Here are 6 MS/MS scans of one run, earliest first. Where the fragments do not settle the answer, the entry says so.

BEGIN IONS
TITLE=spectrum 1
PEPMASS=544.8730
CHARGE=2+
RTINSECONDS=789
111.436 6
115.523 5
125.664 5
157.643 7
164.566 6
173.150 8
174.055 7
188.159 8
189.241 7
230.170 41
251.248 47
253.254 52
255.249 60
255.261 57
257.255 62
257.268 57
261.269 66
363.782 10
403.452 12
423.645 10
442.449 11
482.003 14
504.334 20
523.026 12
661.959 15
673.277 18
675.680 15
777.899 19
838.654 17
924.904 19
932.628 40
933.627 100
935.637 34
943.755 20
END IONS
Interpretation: none found

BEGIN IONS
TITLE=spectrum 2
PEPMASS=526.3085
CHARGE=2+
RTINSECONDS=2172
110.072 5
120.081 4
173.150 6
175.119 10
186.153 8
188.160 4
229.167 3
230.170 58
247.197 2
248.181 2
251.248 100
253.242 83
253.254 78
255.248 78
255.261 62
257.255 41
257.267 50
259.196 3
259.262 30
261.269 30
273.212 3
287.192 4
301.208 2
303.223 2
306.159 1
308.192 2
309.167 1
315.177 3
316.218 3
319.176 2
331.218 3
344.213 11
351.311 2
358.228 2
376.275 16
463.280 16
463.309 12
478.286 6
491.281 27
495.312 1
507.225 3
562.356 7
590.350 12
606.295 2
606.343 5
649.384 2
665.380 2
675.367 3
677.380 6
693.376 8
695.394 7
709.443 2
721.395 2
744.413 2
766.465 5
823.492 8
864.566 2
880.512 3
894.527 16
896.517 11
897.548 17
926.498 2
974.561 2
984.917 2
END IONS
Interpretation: [TMT6plex]-TFQSLAR
Match probability: 0.55
Fragment annotation: 120.081 imm F; 175.119 y1; 230.170 tag ion; 303.223 a1; 331.218 b1; 478.286 b2; 606.343 b3; 665.380 a4; 675.367 b4-H2O; 693.376 b4; 721.395 y6

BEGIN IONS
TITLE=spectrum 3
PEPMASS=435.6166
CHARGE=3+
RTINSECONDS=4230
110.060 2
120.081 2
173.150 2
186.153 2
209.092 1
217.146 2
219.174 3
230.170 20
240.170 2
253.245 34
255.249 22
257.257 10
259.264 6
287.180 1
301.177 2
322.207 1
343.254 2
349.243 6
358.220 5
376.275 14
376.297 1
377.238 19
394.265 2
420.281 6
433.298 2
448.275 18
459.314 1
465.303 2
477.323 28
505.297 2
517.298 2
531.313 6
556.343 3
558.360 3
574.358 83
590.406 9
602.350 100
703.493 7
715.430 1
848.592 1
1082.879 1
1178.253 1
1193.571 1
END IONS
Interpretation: [TMT6plex]-LQMIITK[TMT6plex]
Match probability: 0.85
Fragment annotation: 230.170 tag ion; 343.254 b1; 376.275 y1; 459.314 y2-H2O; 477.323 y2; 574.358 a3; 590.406 y3; 602.350 b3; 703.493 y4; 715.430 b4

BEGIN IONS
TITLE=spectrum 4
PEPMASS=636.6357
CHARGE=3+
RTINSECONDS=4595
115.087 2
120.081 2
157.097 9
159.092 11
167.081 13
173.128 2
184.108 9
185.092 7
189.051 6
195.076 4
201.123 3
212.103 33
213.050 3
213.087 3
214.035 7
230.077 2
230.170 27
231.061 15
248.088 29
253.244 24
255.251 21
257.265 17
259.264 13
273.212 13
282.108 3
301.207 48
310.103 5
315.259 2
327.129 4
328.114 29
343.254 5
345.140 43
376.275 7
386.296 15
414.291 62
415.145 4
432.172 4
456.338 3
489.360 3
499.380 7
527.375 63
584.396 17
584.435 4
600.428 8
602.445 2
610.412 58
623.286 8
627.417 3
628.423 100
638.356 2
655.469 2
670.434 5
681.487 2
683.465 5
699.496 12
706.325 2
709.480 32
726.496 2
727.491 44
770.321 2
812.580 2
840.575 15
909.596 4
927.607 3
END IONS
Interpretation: [+229.1629]-YDDM[+15.9949]WAGWC[+45.9877]IK[+229.1629]
Match probability: 0.90
Fragment annotation: 159.092 imm W; 230.170 tag ion; 376.275 y1; 489.360 y2; 623.286 b3; 638.356 y3; 706.325 b4-CH4SO; 770.321 b4

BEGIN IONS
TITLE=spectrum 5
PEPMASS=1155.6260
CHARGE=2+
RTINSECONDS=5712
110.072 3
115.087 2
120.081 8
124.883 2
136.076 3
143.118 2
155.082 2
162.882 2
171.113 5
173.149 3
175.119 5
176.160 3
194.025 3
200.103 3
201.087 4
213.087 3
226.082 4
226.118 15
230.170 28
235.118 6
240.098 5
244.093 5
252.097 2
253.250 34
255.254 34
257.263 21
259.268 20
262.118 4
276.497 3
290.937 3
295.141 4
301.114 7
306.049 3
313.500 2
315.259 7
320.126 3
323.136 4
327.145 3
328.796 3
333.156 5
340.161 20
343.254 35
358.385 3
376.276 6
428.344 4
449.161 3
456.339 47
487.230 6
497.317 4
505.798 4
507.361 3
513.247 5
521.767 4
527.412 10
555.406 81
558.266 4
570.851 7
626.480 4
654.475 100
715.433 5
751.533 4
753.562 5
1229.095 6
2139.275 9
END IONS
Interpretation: no confident match

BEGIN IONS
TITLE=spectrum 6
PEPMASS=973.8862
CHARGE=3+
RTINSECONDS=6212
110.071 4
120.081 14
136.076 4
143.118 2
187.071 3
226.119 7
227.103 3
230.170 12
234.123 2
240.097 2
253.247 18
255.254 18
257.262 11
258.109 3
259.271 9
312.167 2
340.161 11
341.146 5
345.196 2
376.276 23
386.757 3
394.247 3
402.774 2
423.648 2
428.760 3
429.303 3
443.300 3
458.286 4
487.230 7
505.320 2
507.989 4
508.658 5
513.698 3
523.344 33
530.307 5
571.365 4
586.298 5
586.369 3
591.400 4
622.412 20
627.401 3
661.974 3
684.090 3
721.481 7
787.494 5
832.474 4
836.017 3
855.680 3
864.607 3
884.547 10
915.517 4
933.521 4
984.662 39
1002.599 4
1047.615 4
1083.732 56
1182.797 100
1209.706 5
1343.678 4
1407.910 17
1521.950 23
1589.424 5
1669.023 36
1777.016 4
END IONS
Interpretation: [TMT6plex]-DIIFNTLPENPLNPETFLVFK[TMT6plex]
Match probability: 0.90
Fragment annotation: 120.081 imm F; 230.170 tag ion; 345.196 b1; 376.276 y1; 458.286 b2; 523.344 y2; 571.365 b3; 622.412 y3; 832.474 b5; 915.517 b6-H2O; 933.521 b6; 1209.706 y8
Further peaks fit a co-eluting peptide: [TMT6plex]-K[TMT6plex]GQLVVVPQNFVVAEQAGEEEGLEYVVFK[TMT6plex]/4 at m/z 974.05, with 721.481 y4; 884.547 y5; 984.662 b5; 1083.732 b6; 1182.797 b7; 1407.910 b9; 1521.950 b10; 1669.023 b11

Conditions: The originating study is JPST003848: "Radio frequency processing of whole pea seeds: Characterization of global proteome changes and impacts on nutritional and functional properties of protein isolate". Source species: Lathyrus oleraceus subsp. oleraceus. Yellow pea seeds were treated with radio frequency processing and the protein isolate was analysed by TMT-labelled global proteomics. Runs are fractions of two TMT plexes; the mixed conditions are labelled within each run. Conditions of this sample: material: seed protein isolate. Protease used: trypsin. The experiment used Q Exactive as its mass spectrometer.